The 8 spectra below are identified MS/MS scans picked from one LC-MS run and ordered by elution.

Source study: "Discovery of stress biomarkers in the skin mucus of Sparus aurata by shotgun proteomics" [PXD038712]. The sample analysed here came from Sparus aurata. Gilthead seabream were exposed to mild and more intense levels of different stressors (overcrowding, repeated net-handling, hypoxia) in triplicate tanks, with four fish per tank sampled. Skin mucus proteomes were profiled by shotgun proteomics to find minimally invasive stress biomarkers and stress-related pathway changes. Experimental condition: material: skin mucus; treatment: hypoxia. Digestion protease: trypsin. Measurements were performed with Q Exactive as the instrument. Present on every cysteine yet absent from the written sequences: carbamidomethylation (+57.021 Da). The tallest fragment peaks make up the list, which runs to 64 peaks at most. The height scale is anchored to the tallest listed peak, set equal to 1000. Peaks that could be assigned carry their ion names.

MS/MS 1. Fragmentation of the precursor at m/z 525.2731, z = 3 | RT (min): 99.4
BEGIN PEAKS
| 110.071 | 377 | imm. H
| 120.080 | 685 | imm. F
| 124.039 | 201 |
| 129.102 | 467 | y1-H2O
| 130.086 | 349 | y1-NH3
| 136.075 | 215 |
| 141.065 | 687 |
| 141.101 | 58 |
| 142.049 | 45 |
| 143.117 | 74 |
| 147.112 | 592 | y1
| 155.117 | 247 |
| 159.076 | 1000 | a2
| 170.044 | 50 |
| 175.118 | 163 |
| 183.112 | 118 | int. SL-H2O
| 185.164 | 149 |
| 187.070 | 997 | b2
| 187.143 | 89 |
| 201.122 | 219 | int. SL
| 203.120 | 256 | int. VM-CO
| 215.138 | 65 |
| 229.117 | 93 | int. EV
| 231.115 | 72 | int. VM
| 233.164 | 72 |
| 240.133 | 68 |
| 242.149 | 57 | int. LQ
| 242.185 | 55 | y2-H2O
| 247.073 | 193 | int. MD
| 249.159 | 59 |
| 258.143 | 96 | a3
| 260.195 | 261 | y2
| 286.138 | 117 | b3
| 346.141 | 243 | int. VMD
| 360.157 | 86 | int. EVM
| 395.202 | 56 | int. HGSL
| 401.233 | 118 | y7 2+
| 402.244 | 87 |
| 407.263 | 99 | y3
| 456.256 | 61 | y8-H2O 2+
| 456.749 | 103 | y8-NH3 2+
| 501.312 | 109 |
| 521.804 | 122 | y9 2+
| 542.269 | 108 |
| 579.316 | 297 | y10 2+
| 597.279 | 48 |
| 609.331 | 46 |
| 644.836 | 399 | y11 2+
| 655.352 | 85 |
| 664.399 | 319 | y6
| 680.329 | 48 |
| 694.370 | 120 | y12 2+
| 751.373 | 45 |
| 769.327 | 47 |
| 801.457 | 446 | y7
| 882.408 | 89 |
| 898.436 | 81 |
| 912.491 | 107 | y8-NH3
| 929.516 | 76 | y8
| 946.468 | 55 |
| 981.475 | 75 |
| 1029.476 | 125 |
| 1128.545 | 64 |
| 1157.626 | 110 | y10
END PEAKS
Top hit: GEVMDLQHGSLFLK
P(correct): 0.99
Chemical formula: C70H112N18O21S; Bonds covered: 10 of 13; Order not shown by the fragments: G1-E2, G9-L11

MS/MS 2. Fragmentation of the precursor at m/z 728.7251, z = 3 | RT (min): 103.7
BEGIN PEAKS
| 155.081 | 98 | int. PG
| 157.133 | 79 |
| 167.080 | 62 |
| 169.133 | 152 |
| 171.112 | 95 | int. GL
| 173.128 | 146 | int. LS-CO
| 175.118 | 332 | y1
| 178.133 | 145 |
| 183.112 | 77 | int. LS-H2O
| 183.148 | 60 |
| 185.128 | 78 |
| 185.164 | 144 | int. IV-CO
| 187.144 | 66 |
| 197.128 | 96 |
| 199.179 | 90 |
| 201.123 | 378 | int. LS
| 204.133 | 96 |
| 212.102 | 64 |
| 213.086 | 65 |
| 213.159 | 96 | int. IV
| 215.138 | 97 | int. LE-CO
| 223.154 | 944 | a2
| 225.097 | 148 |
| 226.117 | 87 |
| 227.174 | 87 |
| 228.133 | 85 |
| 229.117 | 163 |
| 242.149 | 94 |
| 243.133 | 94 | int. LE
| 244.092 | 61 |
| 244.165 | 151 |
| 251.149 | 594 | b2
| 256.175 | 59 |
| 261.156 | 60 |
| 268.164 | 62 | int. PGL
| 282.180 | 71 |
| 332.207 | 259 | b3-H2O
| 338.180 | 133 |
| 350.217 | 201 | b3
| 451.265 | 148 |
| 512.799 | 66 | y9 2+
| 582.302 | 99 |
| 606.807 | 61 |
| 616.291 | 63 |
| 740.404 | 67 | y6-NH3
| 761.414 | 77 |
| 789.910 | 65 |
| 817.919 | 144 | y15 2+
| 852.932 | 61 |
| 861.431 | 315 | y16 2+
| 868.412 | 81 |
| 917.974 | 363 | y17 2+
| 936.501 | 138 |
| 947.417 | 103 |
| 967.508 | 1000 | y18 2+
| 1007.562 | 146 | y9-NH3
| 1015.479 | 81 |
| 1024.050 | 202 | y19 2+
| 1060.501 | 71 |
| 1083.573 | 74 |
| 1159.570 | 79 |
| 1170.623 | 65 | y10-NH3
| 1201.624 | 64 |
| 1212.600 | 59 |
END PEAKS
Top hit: HIVLSGGTTMYPGLPSRLER
P(correct): 0.90
Chemical formula: C96H158N28O28S; Bonds covered: 7 of 19; Order not shown by the fragments: G6-Y11, P12-E19

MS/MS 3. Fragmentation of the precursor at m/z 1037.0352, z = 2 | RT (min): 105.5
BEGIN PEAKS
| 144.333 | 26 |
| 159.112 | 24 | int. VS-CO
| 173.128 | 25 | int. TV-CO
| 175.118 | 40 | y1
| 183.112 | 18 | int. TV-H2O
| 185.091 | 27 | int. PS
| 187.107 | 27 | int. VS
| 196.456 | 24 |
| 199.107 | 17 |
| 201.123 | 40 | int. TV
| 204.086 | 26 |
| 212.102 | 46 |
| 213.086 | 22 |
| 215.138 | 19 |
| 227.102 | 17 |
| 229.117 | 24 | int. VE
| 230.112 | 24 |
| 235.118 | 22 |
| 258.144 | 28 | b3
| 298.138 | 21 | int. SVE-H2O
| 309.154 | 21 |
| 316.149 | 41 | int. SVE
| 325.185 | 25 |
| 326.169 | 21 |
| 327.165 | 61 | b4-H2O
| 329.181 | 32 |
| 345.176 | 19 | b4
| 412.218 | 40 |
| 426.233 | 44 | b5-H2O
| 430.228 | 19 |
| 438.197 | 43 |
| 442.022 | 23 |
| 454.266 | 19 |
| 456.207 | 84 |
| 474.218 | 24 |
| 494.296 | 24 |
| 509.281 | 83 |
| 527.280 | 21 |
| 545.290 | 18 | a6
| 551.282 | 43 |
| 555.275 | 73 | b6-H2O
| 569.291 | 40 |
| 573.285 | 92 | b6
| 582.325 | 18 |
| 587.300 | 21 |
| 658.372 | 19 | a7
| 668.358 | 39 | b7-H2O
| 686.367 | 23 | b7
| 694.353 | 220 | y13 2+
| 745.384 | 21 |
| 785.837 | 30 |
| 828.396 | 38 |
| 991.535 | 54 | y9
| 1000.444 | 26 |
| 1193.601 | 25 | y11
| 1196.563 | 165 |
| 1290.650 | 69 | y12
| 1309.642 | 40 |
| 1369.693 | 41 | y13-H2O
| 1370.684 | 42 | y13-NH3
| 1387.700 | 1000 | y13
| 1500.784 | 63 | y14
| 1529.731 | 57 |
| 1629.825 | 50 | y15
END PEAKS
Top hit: TGVSVEIPPSDSSSETVILR
P(correct): 0.90
Chemical formula: C88H149N23O34; Bonds covered: 9 of 19; Order not shown by the fragments: T1-V3, S10-D11, S12-L19

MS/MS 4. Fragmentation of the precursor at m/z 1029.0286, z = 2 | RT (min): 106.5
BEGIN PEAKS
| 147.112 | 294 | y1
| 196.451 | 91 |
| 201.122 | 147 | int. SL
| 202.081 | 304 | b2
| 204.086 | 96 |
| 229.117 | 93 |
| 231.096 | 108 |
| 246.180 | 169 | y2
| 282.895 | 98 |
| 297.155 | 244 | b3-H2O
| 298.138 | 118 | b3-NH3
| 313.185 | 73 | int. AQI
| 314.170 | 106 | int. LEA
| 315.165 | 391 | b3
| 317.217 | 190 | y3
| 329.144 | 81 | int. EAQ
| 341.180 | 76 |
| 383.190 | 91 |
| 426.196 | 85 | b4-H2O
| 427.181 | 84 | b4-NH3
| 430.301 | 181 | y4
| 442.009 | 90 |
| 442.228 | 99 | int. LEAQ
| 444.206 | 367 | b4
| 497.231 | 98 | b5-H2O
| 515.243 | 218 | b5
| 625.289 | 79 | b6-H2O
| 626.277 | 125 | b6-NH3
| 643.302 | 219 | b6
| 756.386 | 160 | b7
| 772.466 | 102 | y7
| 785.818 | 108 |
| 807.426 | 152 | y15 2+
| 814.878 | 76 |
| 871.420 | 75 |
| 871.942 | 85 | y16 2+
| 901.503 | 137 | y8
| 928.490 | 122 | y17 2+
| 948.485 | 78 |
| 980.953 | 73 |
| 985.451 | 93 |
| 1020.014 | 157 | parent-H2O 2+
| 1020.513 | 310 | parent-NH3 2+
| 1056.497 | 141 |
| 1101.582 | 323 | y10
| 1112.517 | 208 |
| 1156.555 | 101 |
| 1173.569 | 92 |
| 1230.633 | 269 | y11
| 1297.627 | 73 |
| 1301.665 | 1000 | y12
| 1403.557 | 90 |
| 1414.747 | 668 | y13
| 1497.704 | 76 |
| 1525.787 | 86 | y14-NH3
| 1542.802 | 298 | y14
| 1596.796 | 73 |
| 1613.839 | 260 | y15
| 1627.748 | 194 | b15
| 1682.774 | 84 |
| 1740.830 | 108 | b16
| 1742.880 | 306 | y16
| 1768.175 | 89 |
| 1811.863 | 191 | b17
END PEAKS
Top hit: NSLEAQIAEAEERGEIAVK
P(correct): 0.99
Chemical formula: C86H145N25O33; Bonds covered: 14 of 18; Order not shown by the fragments: N1-S2, A10-E11, R13-E15

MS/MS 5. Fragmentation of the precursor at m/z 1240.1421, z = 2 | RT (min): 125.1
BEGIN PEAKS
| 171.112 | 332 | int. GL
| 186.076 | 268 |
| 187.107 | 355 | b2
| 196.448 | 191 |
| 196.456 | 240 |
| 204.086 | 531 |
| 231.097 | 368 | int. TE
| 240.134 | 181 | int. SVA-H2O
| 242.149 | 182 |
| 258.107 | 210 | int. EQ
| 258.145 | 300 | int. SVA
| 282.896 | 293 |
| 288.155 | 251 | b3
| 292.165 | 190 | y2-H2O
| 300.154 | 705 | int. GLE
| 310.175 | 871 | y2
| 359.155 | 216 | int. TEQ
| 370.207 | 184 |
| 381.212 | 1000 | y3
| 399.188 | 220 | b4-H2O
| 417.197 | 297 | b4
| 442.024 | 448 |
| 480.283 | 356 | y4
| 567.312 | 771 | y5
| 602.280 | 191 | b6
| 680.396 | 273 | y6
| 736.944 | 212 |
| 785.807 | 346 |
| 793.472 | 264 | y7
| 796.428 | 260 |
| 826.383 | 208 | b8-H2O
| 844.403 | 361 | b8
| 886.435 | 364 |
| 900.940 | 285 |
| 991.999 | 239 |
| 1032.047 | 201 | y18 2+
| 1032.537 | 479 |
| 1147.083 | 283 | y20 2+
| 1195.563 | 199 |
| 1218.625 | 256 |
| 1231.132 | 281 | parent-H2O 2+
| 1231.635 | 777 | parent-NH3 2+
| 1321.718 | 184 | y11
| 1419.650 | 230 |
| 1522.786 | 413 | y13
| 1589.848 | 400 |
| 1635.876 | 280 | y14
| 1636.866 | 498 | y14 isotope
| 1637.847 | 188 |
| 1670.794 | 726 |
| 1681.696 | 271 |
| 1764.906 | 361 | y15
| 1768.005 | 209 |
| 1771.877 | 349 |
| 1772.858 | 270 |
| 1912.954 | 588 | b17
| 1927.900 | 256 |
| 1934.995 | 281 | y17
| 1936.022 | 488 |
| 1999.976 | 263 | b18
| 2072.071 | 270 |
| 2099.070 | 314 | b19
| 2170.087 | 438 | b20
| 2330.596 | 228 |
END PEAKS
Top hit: SVTEQGLELSNEERNLLSVAYK
P(correct): 0.99
Chemical formula: C106H175N29O39; Bonds covered: 15 of 21; Order not shown by the fragments: S1-V2, S10-N11, E12-N15, Y21-K22

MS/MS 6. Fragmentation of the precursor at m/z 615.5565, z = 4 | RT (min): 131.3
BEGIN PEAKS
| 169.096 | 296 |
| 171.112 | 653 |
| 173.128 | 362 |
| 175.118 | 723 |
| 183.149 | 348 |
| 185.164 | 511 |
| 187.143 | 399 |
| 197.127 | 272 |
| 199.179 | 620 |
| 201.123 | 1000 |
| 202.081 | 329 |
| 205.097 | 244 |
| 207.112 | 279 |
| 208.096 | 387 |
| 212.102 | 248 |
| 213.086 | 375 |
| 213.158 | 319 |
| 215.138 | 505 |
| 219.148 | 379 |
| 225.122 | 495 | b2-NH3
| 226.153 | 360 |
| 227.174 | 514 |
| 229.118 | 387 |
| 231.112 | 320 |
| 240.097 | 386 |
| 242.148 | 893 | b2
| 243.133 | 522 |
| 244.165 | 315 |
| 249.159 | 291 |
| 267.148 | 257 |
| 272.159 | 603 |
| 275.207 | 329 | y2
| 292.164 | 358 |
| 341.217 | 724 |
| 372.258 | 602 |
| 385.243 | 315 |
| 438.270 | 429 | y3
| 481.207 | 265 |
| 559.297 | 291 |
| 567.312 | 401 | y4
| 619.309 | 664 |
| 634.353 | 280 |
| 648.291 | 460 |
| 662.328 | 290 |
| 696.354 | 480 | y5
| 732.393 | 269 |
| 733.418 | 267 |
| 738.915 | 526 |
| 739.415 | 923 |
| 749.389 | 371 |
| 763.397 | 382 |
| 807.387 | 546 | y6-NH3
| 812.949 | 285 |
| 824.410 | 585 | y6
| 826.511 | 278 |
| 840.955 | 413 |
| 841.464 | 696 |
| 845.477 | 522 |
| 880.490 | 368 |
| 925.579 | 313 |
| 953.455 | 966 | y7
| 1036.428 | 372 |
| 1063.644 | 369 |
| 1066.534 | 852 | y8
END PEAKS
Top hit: LQQFFNHTMFVLEQEEYKK
P(correct): 0.90
Chemical formula: C114H167N27O32S; Bonds covered: 8 of 18; Order not shown by the fragments: L1-Q2, Q3-V11

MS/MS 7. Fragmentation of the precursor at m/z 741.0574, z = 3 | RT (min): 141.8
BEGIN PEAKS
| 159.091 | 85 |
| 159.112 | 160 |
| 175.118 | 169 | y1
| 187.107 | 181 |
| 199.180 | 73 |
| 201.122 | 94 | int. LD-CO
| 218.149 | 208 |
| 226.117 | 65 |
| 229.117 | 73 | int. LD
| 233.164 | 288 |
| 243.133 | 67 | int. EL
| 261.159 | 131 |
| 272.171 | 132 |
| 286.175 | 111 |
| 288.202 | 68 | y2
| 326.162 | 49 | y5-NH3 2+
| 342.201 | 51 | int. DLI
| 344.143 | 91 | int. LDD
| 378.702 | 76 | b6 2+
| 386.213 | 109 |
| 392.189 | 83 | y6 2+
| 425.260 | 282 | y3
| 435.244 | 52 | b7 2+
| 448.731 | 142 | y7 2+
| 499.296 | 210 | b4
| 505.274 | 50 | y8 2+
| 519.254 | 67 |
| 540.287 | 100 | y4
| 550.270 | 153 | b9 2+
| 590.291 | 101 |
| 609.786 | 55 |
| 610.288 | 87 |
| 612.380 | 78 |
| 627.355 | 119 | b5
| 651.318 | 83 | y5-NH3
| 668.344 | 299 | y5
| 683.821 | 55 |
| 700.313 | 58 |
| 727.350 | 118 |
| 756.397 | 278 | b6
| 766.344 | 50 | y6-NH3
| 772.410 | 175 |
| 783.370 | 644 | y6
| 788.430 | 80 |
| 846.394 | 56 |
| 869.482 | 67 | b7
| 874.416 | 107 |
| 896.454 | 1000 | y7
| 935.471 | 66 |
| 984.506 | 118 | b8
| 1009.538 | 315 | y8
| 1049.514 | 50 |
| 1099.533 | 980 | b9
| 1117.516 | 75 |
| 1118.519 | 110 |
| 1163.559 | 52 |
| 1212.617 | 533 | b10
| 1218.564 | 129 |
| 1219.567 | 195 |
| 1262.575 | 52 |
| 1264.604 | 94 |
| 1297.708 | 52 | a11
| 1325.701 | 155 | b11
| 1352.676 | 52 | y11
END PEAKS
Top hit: TRLQQELDDLILDQDHLR
P(correct): 0.99
Chemical formula: C94H157N29O33; Bonds covered: 14 of 17; Order not shown by the fragments: T1-Q4
Probable co-eluting peptide: IFTGWFHAWDAK, charge 2, m/z 739.86; its peaks: y2 218.149, b2 261.159, y4 519.254, y5 590.291, y6 727.350, y7 874.416, y9 1117.516, y10 1218.564

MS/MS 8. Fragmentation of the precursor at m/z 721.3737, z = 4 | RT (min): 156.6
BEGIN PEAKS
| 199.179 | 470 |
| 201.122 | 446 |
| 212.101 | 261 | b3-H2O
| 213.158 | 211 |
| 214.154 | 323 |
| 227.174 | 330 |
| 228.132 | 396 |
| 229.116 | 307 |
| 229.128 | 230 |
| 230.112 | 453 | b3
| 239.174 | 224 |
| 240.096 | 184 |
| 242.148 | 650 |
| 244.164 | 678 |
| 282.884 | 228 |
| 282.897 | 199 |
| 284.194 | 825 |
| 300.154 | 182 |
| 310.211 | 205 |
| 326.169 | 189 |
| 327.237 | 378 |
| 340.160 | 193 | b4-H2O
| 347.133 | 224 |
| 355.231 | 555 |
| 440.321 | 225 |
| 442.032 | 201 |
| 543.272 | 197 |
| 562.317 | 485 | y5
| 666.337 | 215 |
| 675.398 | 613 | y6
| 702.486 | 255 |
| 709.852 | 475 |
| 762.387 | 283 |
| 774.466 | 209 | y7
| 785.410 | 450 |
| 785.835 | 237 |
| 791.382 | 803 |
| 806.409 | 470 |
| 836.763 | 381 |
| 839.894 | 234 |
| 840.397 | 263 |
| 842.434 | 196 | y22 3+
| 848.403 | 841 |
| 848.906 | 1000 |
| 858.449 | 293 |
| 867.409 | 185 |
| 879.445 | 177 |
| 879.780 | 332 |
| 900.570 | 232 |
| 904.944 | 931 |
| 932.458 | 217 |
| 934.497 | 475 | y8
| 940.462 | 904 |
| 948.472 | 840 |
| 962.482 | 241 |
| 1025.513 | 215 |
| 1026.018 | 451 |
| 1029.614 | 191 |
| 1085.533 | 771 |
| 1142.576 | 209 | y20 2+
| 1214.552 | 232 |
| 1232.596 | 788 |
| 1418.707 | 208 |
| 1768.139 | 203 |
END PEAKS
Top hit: GATQQILDEAERSLHDALCVLSQTVK
P(correct): 0.90
Chemical formula: C121H204N36O43S; Bonds covered: 7 of 25; Order not shown by the fragments: G1-T3, Q5-I6, L7-L18, S22-K26
Probable co-eluting peptide: LGLALNYSVFHYEIANNPK, charge 3, m/z 721.71; its peaks: y2 244.164, b3 284.194, b4 355.231, y7 785.410, y8 948.472, y9 1085.533, y10 1232.596